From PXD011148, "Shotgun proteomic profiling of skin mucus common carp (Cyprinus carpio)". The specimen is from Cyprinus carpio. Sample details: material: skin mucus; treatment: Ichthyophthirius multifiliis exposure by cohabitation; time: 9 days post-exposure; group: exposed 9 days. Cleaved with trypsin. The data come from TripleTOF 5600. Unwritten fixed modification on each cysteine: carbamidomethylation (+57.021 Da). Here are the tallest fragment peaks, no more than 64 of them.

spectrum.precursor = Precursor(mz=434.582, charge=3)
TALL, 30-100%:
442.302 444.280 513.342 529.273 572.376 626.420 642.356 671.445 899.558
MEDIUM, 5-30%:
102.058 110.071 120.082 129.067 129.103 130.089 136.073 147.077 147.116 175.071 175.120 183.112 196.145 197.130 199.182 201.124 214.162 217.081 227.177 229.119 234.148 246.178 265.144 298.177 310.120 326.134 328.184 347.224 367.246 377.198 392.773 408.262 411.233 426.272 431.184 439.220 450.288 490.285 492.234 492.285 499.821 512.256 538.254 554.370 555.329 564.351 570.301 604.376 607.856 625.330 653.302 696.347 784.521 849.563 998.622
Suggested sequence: SSEVDLVKPLSK
Match confidence: near certain, 99%
Mods: none; Theoretical neutral mass: 1300.7238 Da; Observed mass: 1300.724 Da
Annotation: [(444.280, "y(4)+"), (899.558, "y(8)+"), (572.376, "y(5)+"), (671.445, "y(6)+"), (607.856, "y(11)++"), (426.272, "y(4)-H2O+"), (998.622, "y(9)+"), (234.148, "y(2)+"), (555.329, "y(10)-H2O++"), (175.071, "b(2)+"), (499.821, "y(9)++"), (392.773, "y(7)++"), (450.288, "y(8)++"), (129.103, "y(1)-H2O+"), (784.521, "y(7)+"), (554.370, "y(5)-H2O+"), (298.177, "internal PLS"), (147.077, "a(2)+"), (347.224, "y(3)+"), (147.116, "y(1)+")]